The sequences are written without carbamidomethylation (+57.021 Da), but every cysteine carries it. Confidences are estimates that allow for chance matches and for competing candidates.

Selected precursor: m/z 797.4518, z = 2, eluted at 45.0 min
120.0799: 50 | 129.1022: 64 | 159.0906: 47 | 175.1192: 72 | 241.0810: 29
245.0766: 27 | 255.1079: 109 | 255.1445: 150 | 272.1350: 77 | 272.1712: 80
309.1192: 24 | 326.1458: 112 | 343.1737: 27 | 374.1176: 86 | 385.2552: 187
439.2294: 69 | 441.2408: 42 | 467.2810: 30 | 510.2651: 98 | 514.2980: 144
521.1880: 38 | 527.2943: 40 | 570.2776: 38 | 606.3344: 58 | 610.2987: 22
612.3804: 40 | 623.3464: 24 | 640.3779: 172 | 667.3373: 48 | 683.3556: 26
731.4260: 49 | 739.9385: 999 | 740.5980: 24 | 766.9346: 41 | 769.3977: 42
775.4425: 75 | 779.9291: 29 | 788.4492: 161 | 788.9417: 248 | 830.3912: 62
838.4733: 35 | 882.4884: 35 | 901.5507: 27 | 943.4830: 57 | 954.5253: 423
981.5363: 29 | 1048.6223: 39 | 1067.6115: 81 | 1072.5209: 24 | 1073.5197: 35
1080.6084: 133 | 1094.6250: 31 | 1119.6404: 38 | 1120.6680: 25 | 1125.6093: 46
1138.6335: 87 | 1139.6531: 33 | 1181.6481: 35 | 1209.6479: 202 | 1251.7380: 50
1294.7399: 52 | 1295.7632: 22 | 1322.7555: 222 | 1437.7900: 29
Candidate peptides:
1) DRALAIPTLEELPR (prob. 99%)
Modified residues: none
Annotation:
739.9385: y_13^2+
954.5253: y_8
788.9417: parent-17^2+
1209.6479: b_11
385.2552: y_3
640.3779: b_6
788.4492: parent-18^2+
255.1445: y_2-17
514.2980: y_4
1080.6084: b_10
326.1458: b_3-17
255.1079: b_2-17
510.2651: b_5-17
1067.6115: y_9
272.1712: y_2
272.1350: b_2
175.1192: y_1
439.2294: b_4-17
1251.7380: y_11
731.4260: y_13-17^2+
527.2943: b_5
612.3804: a_6
570.2776: int(PTLEE)
838.4733: b_8
1181.6481: a_11
467.2810: b_9-18^2+
343.1737: b_3
623.3464: b_6-17

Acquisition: Sample details: run type: standard. How were the ions fragmented? By HCD. Source: synthetic peptides.